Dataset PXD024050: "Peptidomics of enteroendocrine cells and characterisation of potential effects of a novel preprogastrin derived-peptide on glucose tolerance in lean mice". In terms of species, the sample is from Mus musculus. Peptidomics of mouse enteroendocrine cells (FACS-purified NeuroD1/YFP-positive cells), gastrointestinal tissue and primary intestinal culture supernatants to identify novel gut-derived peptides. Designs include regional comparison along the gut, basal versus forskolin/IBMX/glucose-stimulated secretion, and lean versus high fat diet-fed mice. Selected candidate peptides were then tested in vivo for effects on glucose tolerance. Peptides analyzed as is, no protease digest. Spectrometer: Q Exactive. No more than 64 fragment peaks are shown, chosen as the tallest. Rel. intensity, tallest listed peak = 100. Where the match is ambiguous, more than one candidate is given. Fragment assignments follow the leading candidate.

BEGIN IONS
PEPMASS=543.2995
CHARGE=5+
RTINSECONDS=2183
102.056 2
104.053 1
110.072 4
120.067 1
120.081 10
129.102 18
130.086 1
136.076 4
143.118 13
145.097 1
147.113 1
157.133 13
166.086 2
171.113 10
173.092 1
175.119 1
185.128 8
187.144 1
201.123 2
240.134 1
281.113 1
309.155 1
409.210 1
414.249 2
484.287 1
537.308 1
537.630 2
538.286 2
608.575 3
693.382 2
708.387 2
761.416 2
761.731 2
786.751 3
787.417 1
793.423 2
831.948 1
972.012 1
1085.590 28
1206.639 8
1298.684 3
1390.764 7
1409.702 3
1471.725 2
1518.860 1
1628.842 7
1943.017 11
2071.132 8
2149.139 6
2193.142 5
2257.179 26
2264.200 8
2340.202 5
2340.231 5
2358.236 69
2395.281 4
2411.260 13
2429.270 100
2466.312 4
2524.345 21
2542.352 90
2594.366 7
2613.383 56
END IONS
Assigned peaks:
166.09 y1 +F
281.11 y2 +D
409.21 y3 +K
1390.76 y11
1518.86 y12 +K
1943.02 y16
972.01 y16^2
2071.13 y17 +K
2257.18 y19 +GE
2358.24 y20 +T
786.75 y20^3
2429.27 y21 +A
2542.35 y22 +L
2613.38 y23 +A
171.11 b2 +VA
2340.23 y20-H2O
2411.26 y21-H2O
1206.64 y21-NH3^2
2524.35 y22-H2O
1298.68 y23-NH3^2
143.12 a2
145.10 internal AT-CO
157.13 internal AL-CO
173.09 internal AT
185.13 internal AL
102.06 imm. E
110.07 imm. H
120.08 imm. F
136.08 imm. Y
Sequence: VALATGEKGFGYKNSKFHRVIKDF
Certainty: secure
PTMs: none | Monoisotopic mass: 2711.4548 Da | Intensity explained: 79% | Cleavages seen: 12 of 23 | Protein match: Peptidyl-prolyl cis-trans isomerase B (Ppib, P24369) | Residues: 77-100 | Measured neutral mass: 2711.461 Da | Stretches of unproven order: G6-E7, G9-Y12, N14-I21